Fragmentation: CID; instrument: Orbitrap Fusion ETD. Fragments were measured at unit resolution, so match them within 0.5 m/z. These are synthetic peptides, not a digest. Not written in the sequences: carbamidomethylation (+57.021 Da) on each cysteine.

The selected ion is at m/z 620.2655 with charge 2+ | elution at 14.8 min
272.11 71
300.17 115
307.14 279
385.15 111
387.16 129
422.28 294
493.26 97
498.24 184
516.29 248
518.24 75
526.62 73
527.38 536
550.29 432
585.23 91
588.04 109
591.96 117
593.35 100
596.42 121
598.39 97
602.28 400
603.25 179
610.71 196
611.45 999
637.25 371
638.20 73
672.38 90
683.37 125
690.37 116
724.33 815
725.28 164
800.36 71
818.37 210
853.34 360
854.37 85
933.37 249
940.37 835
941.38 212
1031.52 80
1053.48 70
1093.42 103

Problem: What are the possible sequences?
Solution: ADISESSGADCK [very high, 99%]

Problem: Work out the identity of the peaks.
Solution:
parent-H2O++ 611.45
y9 940.37
y7 724.33
y10++ 527.38
y5 550.29
y6 637.25
y8 853.34
y3 422.28
y2 307.14
b10 933.37
b5 516.29
y9 13C 941.38
b9 818.37
b5-H2O 498.24
y7 13C 725.28
b4 387.16
b7 690.37
b3 300.17
b11 1093.42
y4 493.26
b6-H2O 585.23
b7-H2O 672.38
y8 13C 854.37
y10-H2O++ 518.24
y6 13C 638.20
b9-H2O 800.36
a3 272.11
y10 1053.48

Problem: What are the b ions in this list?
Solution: b3, b4, b5, b7, b9, b10 and b11.

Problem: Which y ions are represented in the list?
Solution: y2, y3, y4, y5, y6, y7, y8, y9 and y10.

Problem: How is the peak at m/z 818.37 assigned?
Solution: The peak at m/z 818.37 belongs to b9, i.e. the first 9 residues (ADISESSGA), charge 1+.